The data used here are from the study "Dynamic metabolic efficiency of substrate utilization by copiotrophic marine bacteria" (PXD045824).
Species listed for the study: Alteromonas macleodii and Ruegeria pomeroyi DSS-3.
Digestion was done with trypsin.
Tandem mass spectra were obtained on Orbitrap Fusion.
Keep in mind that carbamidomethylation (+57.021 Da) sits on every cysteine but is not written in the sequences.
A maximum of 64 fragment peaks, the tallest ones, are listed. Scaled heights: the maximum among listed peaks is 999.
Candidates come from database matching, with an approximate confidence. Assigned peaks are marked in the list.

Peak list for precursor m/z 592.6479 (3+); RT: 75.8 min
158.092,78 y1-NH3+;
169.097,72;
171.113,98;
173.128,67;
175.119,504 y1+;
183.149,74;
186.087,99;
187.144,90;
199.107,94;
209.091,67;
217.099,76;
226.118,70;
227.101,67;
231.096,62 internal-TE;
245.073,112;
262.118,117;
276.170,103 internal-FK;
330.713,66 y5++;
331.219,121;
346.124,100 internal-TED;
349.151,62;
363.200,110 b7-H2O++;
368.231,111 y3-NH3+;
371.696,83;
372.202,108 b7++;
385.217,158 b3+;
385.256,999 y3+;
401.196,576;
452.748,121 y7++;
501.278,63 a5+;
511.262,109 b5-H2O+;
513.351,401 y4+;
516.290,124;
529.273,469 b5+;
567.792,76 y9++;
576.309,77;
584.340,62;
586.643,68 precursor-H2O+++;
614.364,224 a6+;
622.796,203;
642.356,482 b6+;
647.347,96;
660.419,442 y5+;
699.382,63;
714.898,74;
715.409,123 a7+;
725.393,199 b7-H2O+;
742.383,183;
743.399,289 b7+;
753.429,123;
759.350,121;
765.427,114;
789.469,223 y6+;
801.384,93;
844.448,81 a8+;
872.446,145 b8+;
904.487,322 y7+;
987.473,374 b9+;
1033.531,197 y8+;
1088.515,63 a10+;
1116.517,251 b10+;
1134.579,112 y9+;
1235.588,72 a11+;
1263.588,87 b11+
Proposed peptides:
1. RIDGSLTEDEFKPLR (confidence 99%)
Modifications: none | Calculated monoisotopic mass: 1774.9214 Da | Precursor mass error: +0.3 ppm | Matched intensity: 69% | Backbone bonds with an ion: 10 of 14 | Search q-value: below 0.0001 | From protein: Sulfite reductase, putative (SPO2634, Q5LQ62) | Protein positions: 26-40 | Species: Ruegeria pomeroyi | Residues whose order the peaks leave open: R1-D3, G4-S5, P13-L14